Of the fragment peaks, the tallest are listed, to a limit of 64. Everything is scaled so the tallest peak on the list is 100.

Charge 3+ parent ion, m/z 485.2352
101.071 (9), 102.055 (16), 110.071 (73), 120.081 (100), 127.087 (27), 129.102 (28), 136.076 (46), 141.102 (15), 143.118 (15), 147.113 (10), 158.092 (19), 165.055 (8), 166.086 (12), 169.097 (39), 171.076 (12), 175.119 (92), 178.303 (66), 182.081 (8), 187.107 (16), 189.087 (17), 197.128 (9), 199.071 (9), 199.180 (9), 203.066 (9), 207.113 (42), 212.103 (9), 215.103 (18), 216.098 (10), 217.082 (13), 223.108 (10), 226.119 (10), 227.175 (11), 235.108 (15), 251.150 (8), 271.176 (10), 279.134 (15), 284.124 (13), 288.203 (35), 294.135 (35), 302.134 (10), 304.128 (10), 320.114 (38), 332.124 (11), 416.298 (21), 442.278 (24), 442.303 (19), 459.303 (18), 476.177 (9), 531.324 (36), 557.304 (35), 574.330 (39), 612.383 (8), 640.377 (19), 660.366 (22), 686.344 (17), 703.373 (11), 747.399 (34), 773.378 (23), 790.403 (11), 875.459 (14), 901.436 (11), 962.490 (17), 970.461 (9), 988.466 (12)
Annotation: no assignments
Candidates, best first: unidentified
Measured neutral mass: 1452.684 Da

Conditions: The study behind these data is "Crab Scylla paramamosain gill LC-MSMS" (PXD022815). Species sampled: Scylla paramamosain. Gill proteins extracted with 8 M urea and sonication, cleaned up, separated by SDS-PAGE in five fractions, in-gel trypsin digestion, fractions pooled; C18 nanoLC with 194 min gradient on Orbitrap Fusion Lumos, DDA HCD; MaxQuant LFQ. Proteolysis: trypsin. Instrument: Orbitrap Fusion Lumos; fragmentation: HCD.